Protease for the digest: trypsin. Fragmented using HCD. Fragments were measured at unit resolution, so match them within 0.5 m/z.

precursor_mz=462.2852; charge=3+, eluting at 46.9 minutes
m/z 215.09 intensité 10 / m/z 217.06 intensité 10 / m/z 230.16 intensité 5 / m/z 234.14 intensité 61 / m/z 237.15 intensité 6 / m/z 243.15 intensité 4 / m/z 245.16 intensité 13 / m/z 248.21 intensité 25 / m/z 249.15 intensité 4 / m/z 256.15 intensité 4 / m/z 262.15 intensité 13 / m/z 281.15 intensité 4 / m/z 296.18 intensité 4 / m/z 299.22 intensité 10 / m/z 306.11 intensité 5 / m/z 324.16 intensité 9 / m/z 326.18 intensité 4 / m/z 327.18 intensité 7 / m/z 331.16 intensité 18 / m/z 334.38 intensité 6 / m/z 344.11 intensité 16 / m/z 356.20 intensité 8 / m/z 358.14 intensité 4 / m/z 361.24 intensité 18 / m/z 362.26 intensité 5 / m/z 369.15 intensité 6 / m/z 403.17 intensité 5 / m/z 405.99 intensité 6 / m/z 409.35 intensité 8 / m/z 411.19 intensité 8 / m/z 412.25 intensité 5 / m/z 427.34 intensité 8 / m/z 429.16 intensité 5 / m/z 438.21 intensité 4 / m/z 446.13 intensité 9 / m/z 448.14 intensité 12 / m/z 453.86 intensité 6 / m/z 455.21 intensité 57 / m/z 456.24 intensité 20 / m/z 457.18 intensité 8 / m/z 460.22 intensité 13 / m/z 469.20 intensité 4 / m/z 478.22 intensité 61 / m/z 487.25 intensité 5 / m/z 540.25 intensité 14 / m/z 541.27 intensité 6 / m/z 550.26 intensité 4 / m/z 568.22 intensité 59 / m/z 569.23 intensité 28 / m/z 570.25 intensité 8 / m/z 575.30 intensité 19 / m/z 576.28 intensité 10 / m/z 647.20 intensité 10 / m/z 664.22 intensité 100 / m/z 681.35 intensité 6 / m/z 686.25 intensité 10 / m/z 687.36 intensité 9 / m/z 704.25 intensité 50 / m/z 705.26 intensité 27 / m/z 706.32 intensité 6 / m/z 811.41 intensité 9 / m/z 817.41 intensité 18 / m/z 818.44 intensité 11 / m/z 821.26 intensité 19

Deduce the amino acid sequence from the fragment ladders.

Precursor m/z 462.2852, charge 3+, neutral mass 1383.834 Da.

From the C-terminus, the y series, with water plus one proton (19.018) as its origin:
y2 248.21: +229.19 = possibly D + N, or K/Q + T
y3 361.24: +113.03 = L/I
y4 460.22: +98.98 = V
y5 575.30: +115.08 = D
y6 704.25: +128.95 = E
y7 817.41: +113.16 = L/I
From the last y ion to the intact peptide (MH+): 567.43 = unidentified residues

Reading the b ions from the N-terminus, with a proton (1.007) as the start:
b? 299.22: +298.21 = unidentified residues
b? 356.20: +56.98 = G
b? 455.21: +99.01 = V
b? 568.22: +113.01 = L/I
b? 681.35: +113.13 = L/I

Partial sequence: {298.21}GVLLEDVL{229.19}. L = Leu or Ile.

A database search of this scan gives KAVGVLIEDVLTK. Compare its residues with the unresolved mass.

The gap of 298.21 is KAV, calculated 298.200.
The gap of 229.19 is TK, calculated 229.143.
Peptide mass: 1383.834 Da (calculated).

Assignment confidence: firm, 99%
Ions assigned:
mz,ion
568.22,b6
455.21,b5
704.25,y6
705.26,y6 iso1
248.21,y2
456.24,b5 iso1
575.30,y5
817.41,y7
361.24,y3
460.22,y4
818.44,y7 iso1
299.22,b3
356.20,b4
409.35,y7^2+
681.35,b7
230.16,y2-H2O
362.26,y3 iso1
281.15,b3-H2O
438.21,b5-NH3
550.26,b6-H2O